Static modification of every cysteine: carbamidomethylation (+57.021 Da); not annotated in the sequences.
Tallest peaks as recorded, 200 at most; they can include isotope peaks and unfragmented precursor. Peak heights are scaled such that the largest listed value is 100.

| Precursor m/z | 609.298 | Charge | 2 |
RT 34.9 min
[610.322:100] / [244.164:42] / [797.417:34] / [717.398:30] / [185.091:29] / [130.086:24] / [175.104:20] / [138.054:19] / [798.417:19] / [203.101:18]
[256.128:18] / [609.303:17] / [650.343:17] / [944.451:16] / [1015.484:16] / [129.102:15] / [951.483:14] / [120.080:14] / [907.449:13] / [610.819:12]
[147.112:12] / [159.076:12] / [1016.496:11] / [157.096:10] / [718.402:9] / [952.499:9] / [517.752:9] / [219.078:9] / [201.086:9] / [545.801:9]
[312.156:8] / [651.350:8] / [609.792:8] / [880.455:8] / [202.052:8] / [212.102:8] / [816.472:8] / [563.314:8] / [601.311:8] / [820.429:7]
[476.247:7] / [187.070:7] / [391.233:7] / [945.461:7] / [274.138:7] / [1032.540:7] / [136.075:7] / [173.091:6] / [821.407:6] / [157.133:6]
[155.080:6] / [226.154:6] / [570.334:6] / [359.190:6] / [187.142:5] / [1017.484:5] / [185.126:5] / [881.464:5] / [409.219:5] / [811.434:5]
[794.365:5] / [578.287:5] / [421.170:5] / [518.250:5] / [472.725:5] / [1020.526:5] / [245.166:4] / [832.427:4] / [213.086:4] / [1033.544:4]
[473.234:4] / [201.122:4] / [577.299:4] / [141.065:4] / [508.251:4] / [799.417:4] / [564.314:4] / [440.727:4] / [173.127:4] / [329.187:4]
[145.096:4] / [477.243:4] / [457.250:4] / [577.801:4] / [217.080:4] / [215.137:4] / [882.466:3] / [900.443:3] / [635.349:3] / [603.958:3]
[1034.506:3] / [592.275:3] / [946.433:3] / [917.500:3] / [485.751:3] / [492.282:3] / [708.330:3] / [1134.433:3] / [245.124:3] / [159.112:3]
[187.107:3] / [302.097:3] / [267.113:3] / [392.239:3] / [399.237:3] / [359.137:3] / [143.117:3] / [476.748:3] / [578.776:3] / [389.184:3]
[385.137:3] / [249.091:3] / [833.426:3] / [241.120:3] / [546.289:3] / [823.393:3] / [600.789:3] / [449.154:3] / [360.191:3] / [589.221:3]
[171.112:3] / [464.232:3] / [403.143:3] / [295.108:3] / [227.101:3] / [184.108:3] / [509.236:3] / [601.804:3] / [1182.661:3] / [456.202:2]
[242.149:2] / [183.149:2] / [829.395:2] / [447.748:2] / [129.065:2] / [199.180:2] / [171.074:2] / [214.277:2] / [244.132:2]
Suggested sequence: TTAM[+15.9949]FSATFPK - confident, 99%
Modified residues: oxidation on M4; Theoretical neutral mass: 1216.5798 Da; Backbone bonds with an ion: 9 of 10; Protein: RNA helicase (vbh-1, Q65XX1); Protein positions: 333-343; Neutral mass: 1216.581 Da
Peak annotations: y2 244.16; y7 797.42; b2-H2O 185.09; y1-NH3 130.09; a2 175.10; y7 13C 798.42; b2 203.10; b3-H2O 256.13; y6 650.34; y8 944.45; y9 1015.48; y1-H2O 129.10; y9-CH4SO 951.48; immonium F 120.08; y1 147.11; y9 13C 1016.50; y6 13C 651.35; y8-CH4SO 880.46; y5 563.31; y9-CH4SO^2+ 476.25; y3 391.23; y8 13C 945.46; b3 274.14; y2-H2O 226.15; y8-CH4SO 13C 881.46; b4 421.17; y8^2+ 472.73; y2 13C 245.17; y9^2+ 508.25; y7 13C2 799.42; y5 13C 564.31; y8-CH4SO^2+ 440.73; y8-CH4SO 13C2 882.47; y4 492.28; y3 13C 392.24; y9-CH4SO^2+ 13C 476.75; y5-NH3 546.29; parent-NH3^2+ 600.79

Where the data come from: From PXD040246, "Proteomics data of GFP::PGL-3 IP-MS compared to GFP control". Source species: Caenorhabditis elegans. Experimental condition: material: embryos; treatment: heat stress (26 °C); extract: GFP-Trap immunoprecipitation. The protease used was trypsin. The instrument in this experiment was Orbitrap Exploris 480; ions were fragmented by HCD.